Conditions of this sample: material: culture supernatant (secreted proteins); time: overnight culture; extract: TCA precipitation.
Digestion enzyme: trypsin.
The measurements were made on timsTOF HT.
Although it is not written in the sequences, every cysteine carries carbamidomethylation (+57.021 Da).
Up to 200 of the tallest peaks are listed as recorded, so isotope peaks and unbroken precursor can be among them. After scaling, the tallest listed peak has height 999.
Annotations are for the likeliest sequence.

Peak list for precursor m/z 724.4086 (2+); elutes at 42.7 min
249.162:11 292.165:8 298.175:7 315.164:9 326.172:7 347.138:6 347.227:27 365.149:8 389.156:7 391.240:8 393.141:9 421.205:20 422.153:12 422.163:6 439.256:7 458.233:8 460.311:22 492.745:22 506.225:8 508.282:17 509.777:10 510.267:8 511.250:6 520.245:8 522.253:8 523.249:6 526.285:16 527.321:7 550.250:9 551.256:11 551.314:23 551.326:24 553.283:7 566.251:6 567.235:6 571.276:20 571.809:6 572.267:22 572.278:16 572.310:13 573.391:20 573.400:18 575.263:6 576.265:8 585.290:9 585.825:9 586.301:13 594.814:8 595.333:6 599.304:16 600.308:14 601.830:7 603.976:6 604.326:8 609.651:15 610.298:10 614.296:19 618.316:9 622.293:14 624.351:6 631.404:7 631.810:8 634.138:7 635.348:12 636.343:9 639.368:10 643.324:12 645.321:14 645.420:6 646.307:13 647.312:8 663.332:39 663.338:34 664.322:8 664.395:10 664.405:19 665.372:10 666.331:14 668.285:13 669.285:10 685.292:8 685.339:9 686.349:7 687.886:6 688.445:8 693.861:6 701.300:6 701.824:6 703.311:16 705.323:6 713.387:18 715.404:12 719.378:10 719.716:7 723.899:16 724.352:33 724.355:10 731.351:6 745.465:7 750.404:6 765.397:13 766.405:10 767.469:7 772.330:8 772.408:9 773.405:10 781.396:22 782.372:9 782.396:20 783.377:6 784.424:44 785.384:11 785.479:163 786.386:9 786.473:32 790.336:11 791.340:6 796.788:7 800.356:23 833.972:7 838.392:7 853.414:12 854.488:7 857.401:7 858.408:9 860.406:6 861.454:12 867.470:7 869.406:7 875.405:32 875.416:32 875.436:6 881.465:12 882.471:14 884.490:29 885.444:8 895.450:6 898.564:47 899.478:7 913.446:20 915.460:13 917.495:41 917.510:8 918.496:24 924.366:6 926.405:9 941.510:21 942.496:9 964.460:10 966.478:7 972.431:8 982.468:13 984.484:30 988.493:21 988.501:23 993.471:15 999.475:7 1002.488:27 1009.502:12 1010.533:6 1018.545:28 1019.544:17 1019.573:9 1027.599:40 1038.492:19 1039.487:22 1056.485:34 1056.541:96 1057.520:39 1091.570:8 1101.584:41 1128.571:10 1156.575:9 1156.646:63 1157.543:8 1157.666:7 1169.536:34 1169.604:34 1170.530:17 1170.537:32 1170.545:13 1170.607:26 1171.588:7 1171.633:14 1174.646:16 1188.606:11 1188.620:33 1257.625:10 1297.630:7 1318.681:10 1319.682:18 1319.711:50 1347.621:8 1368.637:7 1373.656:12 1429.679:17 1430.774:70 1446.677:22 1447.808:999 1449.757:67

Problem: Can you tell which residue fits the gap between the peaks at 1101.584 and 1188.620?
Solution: Taking the difference yields 87.036, in agreement with serine (S), residue mass 87.032.

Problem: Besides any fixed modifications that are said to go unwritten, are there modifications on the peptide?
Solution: None to report.

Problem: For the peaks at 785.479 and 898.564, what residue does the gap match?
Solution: The residue matching the gap of 113.085 is leucine or isoleucine (L/I), residue mass 113.084.

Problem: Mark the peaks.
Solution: 347.23 y3, 460.31 y4, 573.40 y5, 785.48 y7, 898.56 y8, 1027.60 y9, 1156.65 y10, 1319.71 y11, 292.17 b2, 421.21 b3, 550.25 b4, 663.33 b5, 875.42 b7, 988.50 b8, 1101.58 b9, 1188.62 b10, 594.81 b10++, 767.47 y7-H2O, 645.32 b5-H2O, 646.31 b5-NH3, 857.40 b7-H2O, 1171.59 b10-NH3, 586.30 b10-NH3++, 522.25 a4, 715.40 parent-H2O++, 1447.81 parent, 326.17 int. LPD, 422.15 int. YEE, 439.26 int. LPDI, 526.29 int. PDIIS, 639.37 int. PDIISI, 647.31 b5-NH3 13C

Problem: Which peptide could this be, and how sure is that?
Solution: KYEELPDIISIK
Match confidence: very high, 99%
Could also be: none in contention

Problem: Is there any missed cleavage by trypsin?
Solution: The missed-cleavage count is 1, with no cut after K1.

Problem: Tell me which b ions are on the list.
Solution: b2, b3, b4, b5, b7, b8, b9 and b10.

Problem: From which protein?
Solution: WG repeat-containing protein (D1631_03210, A0A3M7TBV8), residues 380 to 391; number of other genes with the same peptide: 1.

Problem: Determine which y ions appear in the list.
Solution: y3, y4, y5, y7, y8, y9, y10 and y11.